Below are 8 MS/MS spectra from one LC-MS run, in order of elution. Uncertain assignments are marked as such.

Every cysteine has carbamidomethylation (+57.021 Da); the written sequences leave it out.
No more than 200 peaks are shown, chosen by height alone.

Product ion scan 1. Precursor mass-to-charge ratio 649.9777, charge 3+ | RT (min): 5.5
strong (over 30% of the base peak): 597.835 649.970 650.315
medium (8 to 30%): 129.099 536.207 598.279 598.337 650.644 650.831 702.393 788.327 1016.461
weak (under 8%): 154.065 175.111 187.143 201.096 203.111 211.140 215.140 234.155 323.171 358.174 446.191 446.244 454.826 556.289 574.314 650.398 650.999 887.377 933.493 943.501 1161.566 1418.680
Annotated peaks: 446.244 [y4], 702.393 [y6 +KQ], 788.327 [b6], 1016.461 [b8 +VE], 556.289 [y5-18]
First choice: IRCDQDVETEKQEAAR [probable]
Precursor neutral mass: 1946.911 Da

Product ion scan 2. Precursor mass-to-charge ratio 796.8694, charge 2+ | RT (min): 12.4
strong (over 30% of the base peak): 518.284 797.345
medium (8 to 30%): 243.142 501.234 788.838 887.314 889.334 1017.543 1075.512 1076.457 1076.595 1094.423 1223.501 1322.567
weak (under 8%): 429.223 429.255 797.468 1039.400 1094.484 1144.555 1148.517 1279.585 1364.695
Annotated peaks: -
First choice: not identified
Precursor neutral mass: 1591.724 Da

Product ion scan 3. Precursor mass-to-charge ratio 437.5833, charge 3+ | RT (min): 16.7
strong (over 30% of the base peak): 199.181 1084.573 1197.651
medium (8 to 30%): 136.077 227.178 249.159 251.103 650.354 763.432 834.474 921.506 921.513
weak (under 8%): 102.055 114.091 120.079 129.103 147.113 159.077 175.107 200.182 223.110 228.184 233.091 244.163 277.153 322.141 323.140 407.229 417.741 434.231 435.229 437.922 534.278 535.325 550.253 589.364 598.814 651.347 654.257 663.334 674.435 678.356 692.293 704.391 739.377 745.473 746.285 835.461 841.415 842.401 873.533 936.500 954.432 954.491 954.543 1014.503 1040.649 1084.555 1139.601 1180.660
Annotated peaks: -
First choice: no confident match
Precursor neutral mass: 1309.728 Da

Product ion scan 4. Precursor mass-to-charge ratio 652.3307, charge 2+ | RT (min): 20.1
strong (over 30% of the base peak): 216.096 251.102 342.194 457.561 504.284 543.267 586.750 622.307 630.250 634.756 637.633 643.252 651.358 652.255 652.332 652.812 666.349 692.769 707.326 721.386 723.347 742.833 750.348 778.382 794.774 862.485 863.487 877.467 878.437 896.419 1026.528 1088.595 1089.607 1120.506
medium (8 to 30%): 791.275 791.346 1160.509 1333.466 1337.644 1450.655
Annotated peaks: -
First choice: none found
Precursor neutral mass: 1302.647 Da

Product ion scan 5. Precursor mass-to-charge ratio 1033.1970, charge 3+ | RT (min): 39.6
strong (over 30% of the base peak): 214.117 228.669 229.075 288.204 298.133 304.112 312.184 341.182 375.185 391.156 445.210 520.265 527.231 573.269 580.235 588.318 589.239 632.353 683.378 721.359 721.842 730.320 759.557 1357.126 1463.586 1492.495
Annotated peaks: -
First choice: unassigned
Precursor neutral mass: 3096.569 Da

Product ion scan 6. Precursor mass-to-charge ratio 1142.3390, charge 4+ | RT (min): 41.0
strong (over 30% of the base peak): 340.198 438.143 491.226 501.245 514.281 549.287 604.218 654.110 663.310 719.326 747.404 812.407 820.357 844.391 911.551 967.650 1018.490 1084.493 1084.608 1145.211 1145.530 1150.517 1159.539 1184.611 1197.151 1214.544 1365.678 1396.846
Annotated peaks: -
First choice: no reliable match
Precursor neutral mass: 4565.327 Da

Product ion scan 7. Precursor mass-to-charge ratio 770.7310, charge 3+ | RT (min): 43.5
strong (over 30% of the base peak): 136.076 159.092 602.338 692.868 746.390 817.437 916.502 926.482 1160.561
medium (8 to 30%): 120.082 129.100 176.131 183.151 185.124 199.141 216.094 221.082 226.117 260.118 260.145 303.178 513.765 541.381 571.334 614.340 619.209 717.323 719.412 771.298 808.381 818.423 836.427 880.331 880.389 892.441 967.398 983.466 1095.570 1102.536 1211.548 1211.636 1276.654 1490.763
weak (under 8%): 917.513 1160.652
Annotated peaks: 303.178 [y2 +QR], 602.338 [y4 +WI], 817.437 [y6 +SQ], 916.502 [y7 +V], 692.868 [y11^2], 926.482 [b8], 746.390 [b7-17], 226.117 [int. PQ], 120.082 [immonium F], 136.076 [immonium Y], 159.092 [immonium W], 917.513 [y7 isotope]
First choice: ALIGNFFYPQGWVSQWIQR [probable]
Precursor neutral mass: 2309.171 Da

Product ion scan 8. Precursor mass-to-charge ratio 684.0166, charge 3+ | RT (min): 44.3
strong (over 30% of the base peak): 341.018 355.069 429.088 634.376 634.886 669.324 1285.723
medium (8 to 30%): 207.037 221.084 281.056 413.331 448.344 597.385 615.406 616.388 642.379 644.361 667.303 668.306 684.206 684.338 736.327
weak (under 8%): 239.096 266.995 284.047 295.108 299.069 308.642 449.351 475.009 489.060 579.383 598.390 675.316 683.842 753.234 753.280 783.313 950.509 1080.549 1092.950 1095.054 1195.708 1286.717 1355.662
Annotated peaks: -
First choice: unidentified
Precursor neutral mass: 2049.028 Da

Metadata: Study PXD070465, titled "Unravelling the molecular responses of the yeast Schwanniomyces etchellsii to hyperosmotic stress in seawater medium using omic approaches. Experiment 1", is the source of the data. Conditions of this sample: organism: Schwanniomyces etchellsii; strain: CECT 11406; material: yeast cells. Protease for the digest: trypsin. Recorded on TripleTOF 6600+.